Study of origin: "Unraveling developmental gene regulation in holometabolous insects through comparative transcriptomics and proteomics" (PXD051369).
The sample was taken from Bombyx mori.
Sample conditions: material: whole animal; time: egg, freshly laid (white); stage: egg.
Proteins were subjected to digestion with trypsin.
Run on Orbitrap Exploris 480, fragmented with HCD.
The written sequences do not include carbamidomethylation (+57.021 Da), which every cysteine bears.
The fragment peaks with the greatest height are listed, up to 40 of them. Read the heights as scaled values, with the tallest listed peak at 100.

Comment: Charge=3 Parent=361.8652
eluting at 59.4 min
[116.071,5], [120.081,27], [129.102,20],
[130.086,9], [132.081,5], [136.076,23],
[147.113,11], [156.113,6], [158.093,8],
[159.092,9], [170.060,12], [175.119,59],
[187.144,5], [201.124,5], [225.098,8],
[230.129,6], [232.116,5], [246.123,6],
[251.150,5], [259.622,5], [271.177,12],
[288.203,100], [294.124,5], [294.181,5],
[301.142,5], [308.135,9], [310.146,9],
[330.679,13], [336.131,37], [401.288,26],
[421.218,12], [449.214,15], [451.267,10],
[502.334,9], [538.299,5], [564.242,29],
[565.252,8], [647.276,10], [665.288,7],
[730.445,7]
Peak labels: 158.093 [y1-NH3] | 175.119 [y1] | 225.098 [int SH] | 251.150 [int HL] | 271.177 [y2-NH3] | 288.203 [y2] | 336.131 [b3-H2O] | 401.288 [y3] | 449.214 [b4-H2O] | 502.334 [y4] | 564.242 [b5-H2O] | 665.288 [b6-H2O] | 730.445 [y6]
Best hit: ESHLDTLLR (prob. 99%)
Formula: C46H78N14O16; Intensity explained: 56%; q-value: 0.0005; From protein: Aminopeptidase (101743240, I3VR81); Species: Bombyx mori; Neutral mass: 1082.574 Da